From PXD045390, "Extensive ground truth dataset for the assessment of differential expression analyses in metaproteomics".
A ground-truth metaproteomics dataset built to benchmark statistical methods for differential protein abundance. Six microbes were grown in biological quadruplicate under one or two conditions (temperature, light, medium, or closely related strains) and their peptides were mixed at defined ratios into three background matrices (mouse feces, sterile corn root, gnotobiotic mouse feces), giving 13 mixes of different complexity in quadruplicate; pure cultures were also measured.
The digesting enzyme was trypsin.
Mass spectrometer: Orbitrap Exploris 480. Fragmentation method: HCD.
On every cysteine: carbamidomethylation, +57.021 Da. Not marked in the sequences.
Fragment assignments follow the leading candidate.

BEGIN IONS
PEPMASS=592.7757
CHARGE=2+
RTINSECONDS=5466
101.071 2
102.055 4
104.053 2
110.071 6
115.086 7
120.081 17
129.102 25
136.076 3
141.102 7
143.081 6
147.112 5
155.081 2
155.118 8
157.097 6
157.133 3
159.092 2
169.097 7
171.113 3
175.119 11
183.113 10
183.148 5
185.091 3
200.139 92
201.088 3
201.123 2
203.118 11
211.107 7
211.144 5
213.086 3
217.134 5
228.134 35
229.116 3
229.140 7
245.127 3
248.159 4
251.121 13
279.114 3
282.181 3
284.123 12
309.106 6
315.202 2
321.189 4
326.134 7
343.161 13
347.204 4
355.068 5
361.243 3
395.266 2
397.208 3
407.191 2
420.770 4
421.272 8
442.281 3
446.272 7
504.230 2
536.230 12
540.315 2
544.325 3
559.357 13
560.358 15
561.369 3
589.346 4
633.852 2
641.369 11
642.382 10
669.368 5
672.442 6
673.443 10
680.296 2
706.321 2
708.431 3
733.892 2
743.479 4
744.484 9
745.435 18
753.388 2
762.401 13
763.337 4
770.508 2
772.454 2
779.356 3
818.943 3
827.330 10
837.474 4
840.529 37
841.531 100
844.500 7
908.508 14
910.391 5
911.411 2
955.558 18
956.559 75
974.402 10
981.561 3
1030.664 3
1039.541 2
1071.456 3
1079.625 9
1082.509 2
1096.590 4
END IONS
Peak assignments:
175.119: y1 +R
827.330: y7
974.402: y8 +F
1071.456: y9 +P
536.230: y9^2
211.144: b2 +LP
763.337: y7-CH4SO
504.230: y9-CH4SO^2
183.148: a2
104.053: Imm-M
120.081: Imm-F
First choice: LPFGFM(ox)DADR - high
Mods: oxidation on M6
Error: +3.1 ppm
Matched intensity: 9%
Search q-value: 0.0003
Order not fixed by the main ion series: G4-D9
Probably co-isolated: NIDPAILVTAR, 2+, precursor 591.84. Ions: b2 228.134, b3 343.161, y3 347.204, y4 446.272, y5 559.357, y6 672.442, y7 743.479, y8 840.529, y9 955.558